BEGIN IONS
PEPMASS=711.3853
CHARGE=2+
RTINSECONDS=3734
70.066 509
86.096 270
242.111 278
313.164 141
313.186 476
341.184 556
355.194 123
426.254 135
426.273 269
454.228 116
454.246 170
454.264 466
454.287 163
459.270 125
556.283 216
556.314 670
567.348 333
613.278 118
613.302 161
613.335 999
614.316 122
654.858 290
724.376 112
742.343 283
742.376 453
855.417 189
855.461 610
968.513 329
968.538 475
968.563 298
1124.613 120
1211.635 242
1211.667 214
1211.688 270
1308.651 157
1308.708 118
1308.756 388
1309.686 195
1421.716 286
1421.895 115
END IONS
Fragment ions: {"459.270": "y(5)+", "556.314": "y(6)+ +P", "613.335": "y(7)+ +G", "742.376": "y(8)+ +E", "855.461": "y(9)+ +L", "968.538": "y(10)+ +L", "1124.613": "y(12)+ +GV", "1211.667": "y(13)+ +S", "1308.708": "y(14)+ +P", "654.858": "y(14)++", "355.194": "b(4)+", "454.264": "b(5)+ +V", "567.348": "b(6)+ +L", "724.376": "y(8)-H2O+", "426.273": "a(5)+", "242.111": "int PSG", "341.184": "int PSGV", "70.066": "P immonium", "86.096": "L/I immonium"}
Proposed peptide: IPSGVLLEGPPGTGK
Confidence: 0.99
PTMs: none; Elemental formula: C64H108N16O20; Calculated mass: 1420.7926 Da; Explained intensity: 60%; Bond coverage: 10 of 14; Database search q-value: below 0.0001; Residues whose order the peaks leave open: P11-K15

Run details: Experimental condition: organism: Lactobacillus reuteri; strain: ATCC 23272; material: cell pellet; time: 60 h growth; medium: MRS broth, anaerobic. Protease used: trypsin. Spectra were acquired on TripleTOF 5600.